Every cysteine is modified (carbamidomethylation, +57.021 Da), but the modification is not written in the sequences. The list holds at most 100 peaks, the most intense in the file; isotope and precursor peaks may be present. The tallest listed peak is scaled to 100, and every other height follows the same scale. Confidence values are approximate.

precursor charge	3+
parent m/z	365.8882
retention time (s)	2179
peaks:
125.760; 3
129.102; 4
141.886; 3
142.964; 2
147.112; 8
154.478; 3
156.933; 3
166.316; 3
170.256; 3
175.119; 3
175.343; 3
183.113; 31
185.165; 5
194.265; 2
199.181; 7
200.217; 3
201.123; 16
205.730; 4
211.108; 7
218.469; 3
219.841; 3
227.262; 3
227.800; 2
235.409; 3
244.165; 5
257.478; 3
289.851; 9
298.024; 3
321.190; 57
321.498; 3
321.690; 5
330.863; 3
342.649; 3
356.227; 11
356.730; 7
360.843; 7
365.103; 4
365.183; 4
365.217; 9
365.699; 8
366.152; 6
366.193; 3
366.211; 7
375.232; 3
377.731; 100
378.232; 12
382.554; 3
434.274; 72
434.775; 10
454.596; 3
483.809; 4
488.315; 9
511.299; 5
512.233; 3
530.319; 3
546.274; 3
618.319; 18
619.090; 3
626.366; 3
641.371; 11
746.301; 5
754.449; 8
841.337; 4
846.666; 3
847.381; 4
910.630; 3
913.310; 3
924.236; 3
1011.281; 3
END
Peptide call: EVILGRPSPK
Match probability: 99%
Lower-ranked matches: none close
Modified residues: none
Molecular formula: C49H86N14O14
Bond coverage: 6 of 9
Precursor neutral mass: 1094.643 Da
Stretches of unproven order: G5-S8
Labelled peaks:
y1 +K: 147.11
y2 +P: 244.17
y6: 641.37
y6(2+): 321.19
y7 +L: 754.45
y7(2+): 377.73
y8(2+) +I: 434.27
y8(3+): 289.85
y9(2+) +V: 483.81
y1-18: 129.10
b2-18: 211.11
a2: 201.12
y6(2+) iso1: 321.69
y7(2+) iso1: 378.23
y8(2+) iso1: 434.78

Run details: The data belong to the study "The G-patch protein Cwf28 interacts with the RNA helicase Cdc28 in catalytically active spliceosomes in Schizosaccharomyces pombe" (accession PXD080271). This one is from Schizosaccharomyces pombe. Conditions of this sample: strain: h- cwf28-TAP::KanMX4; genotype: Cwf28 C-terminally TAP-tagged; material: tandem affinity purification eluate from cells; treatment: bait: Cwf28-TAP; medium: YE + 5S, 32 °C; extract: tandem affinity purification, tryptic digest. Proteins were subjected to digestion with trypsin. Precursors were fragmented using HCD; instrument: LTQ Orbitrap Elite.